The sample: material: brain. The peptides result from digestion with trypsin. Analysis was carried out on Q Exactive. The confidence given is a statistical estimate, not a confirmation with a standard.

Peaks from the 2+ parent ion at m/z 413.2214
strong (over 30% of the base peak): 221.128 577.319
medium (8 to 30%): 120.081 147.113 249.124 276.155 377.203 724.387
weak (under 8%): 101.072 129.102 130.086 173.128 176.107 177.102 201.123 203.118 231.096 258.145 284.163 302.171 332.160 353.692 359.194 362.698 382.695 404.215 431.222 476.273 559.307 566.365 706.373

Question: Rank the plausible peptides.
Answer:
1) TFTVTEK 0.99

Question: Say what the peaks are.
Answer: y1 +K at 147.113; y2 +E at 276.155; y3 +T at 377.203; y4 +V at 476.273; y5 +T at 577.319; y6 +F at 724.387; y6^2+ at 362.698; b2 +TF at 249.124; y1-18 at 129.102; y1-17 at 130.086; y2-18 at 258.145; y3-18 at 359.194; y5-18 at 559.307; y6-18 at 706.373; y6-18^2+ at 353.692; b3-18 at 332.160; a2 at 221.128; precursor-18^2+ at 404.215; int(TV-28) at 173.128; int(TV) at 201.123; int(TE) at 231.096; int(TVT-18) at 284.163; int(TVT) at 302.171; imm. F at 120.081

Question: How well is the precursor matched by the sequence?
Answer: The deviation from the calculated m/z of 413.2213 is +0.3 ppm.

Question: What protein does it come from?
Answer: Immunoglobulin G-binding protein G (spg, P06654, Streptococcus sp.), residues 277 to 283.

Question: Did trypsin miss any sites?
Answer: It has none.